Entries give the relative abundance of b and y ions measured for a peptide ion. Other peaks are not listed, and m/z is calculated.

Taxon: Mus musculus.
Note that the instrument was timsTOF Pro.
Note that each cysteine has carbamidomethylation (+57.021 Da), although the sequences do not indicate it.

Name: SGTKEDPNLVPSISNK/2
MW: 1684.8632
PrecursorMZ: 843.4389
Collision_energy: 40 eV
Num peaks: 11
348.188 50 y3
461.272 65 y4
503.246 74 b5
618.273 38 b6
645.357 100 y6
715.326 24 b7
744.425 74 y7
829.369 72 b8
971.552 42 y9
1041.521 44 b10
1068.605 28 y10

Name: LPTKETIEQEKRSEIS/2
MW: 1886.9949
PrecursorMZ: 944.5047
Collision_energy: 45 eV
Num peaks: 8
440.287 46 b4
569.329 55 b5
591.310 66 y5
670.377 100 b6
719.405 75 y6
783.461 28 b7
912.504 12 b8
976.506 89 y8

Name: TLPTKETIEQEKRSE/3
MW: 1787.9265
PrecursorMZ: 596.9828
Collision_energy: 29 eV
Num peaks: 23
312.192 4 b3
324.669 5 y5 2+
335.692 4 b6 2+
388.698 8 y6 2+
391.194 4 y3
442.758 4 b8 2+
453.220 7 y7 2+
509.762 5 y8 2+
519.289 6 y4
560.286 3 y9 2+
624.807 11 y10 2+
635.830 3 b11 2+
648.331 5 y5
670.377 4 b6
688.854 10 y11 2+
739.378 17 y12 2+
771.425 5 b7
776.390 9 y6
787.905 100 y13 2+
844.447 8 y14 2+
884.509 2 b8
905.432 7 y7
1018.516 3 y8

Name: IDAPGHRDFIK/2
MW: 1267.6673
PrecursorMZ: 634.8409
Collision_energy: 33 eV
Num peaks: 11
300.155 58 b3
407.265 100 y3
522.292 70 y4
678.393 45 y5
747.390 88 b7
815.452 83 y6
862.417 58 b8
872.474 49 y7
969.526 74 y8
1009.485 62 b9
1040.564 42 y9

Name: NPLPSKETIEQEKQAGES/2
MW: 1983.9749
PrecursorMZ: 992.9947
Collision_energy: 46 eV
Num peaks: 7
325.187 69 b3
491.210 66 y5
619.305 100 y6
637.367 45 b6
748.347 93 y7
876.406 65 y8
1005.448 52 y9

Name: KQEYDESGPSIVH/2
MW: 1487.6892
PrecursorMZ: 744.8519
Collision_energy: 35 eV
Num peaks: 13
368.229 41 y3
386.203 48 b3
549.267 84 b4
552.314 75 y5
609.336 100 y6
664.294 51 b5
696.367 55 y7
793.336 62 b6
825.410 54 y8
880.368 72 b7
937.390 10 b8
940.437 10 y9
1103.500 61 y10

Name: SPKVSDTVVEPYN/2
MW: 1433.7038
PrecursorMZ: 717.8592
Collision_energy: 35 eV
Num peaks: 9
296.124 54 y2
393.177 42 y3
499.287 46 b5
522.219 59 y4
621.288 56 y5
715.362 100 b7
814.430 17 b8
913.499 56 b9
1042.542 37 b10

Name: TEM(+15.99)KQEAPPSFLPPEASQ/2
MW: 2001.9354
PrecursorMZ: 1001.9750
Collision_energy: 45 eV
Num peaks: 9
506.228 57 b4
531.241 29 y5
628.294 94 y6
634.286 55 b5
741.378 25 y7
763.329 55 b6
834.366 100 b7
888.446 49 y8
931.419 51 b8

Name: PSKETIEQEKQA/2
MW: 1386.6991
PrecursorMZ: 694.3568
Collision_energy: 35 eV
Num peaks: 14
313.187 83 b3
346.208 61 y3
442.230 35 b4
475.251 62 y4
543.277 43 b5
603.310 62 y5
656.361 24 b6
732.352 100 y6
785.404 70 b7
845.436 19 y7
913.463 34 b8
946.484 26 y8
1042.505 64 b9
1075.527 29 y9

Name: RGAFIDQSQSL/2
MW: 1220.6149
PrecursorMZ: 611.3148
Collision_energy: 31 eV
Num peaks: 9
347.193 88 y3
432.235 85 b4
545.319 91 b5
660.346 93 b6
788.405 61 b7
790.394 36 y7
875.437 55 b8
1003.496 100 b9
1090.528 12 b10

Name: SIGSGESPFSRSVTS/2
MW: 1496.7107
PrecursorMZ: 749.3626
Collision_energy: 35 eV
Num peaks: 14
306.166 30 y3
345.177 48 b4
393.198 36 y4
402.198 40 b5
531.241 61 b6
549.299 48 y5
618.273 32 b7
636.331 24 y6
783.400 27 y7
862.394 9 b9
880.452 73 y8
949.426 34 b10
967.484 100 y9
1096.527 46 y10

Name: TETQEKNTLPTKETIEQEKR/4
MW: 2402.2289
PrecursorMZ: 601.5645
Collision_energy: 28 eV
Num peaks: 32
303.214 17 y2
332.145 14 b3
401.725 15 y6 2+
416.196 10 b7 2+
432.257 12 y3
452.248 14 y7 2+
460.204 8 b4
466.720 18 b8 2+
516.770 17 y8 2+
523.262 7 b9 2+
560.315 29 y4
571.788 10 b10 2+
580.817 10 y9 2+
589.246 10 b5
631.341 12 y10 2+
679.867 100 y11 2+
686.359 5 b12 2+
689.358 10 y5
717.341 15 b6
736.409 9 y12 2+
786.933 8 y13 2+
801.404 8 b14 2+
802.442 6 y6
831.384 14 b7
843.955 6 y14 2+
903.489 3 y7
908.002 14 y15 2+
922.468 10 b16 2+
932.432 17 b8
972.523 9 y16 2+
1032.532 6 y8
1045.516 10 b9

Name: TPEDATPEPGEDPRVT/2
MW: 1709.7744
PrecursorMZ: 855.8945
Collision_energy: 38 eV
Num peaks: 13
328.150 30 b3
443.177 23 b4
472.288 100 y4
514.214 17 b5
587.315 24 y5
615.262 49 b6
712.315 17 b7
716.357 16 y6
841.357 30 b8
870.432 45 y8
938.410 13 b9
999.474 16 y9
1096.527 35 y10